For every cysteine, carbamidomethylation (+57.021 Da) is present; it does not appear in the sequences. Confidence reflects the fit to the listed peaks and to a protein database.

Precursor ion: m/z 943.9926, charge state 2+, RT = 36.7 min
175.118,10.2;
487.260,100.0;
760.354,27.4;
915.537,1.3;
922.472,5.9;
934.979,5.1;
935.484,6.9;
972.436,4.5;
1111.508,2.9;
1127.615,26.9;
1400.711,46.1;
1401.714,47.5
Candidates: {"FGATAVLVRPDGTDGPSAR": 0.60}
Observed mass: 1885.971 Da
Labelled peaks:
175.118,10.2 (y1);
487.260,100.0 (y5);
760.354,27.4 (y8);
915.537,1.3 (b9);
922.472,5.9 (none);
934.979,5.1 (p-H2O++);
935.484,6.9 (p-H2O++ 13C);
972.436,4.5 (y10);
1111.508,2.9 (y11-NH3);
1127.615,26.9 (b11);
1400.711,46.1 (b14);
1401.714,47.5 (b14 13C)

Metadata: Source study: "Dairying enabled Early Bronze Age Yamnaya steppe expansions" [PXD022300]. Sample details: organism: Homo sapiens; material: dental calculus (ancient). Digestion of the proteins employed trypsin. The peptides were measured on Q Exactive HF.